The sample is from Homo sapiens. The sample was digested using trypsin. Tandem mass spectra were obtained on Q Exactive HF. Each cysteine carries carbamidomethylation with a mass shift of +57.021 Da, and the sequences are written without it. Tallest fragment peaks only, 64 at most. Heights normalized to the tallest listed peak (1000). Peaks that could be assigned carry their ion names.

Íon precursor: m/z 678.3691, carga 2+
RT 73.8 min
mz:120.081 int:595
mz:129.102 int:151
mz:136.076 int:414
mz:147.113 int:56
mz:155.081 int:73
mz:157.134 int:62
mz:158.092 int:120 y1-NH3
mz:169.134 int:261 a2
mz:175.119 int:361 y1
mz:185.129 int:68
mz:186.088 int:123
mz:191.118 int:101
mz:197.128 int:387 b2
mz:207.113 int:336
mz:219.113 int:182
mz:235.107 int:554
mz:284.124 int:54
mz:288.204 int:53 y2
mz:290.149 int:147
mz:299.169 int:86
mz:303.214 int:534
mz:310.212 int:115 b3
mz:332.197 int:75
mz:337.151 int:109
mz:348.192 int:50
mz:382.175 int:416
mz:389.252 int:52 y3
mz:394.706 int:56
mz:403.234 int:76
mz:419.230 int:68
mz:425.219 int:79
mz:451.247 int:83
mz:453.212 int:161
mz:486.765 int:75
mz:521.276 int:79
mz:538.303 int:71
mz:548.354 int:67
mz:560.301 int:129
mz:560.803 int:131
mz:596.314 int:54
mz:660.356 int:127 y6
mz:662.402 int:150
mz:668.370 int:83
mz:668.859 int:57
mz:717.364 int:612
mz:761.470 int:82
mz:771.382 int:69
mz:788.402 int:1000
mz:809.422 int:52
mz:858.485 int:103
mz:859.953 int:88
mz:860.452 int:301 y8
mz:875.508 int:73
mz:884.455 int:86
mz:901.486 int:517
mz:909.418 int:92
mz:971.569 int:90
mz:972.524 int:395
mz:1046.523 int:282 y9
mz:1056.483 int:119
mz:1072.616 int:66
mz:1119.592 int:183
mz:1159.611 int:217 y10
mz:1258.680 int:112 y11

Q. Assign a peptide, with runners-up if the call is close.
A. PVIWAEVGDTIR
Reliability: 99%

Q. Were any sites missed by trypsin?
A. Count: 0.

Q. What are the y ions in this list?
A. y1, y2, y3, y6, y8, y9, y10 and y11.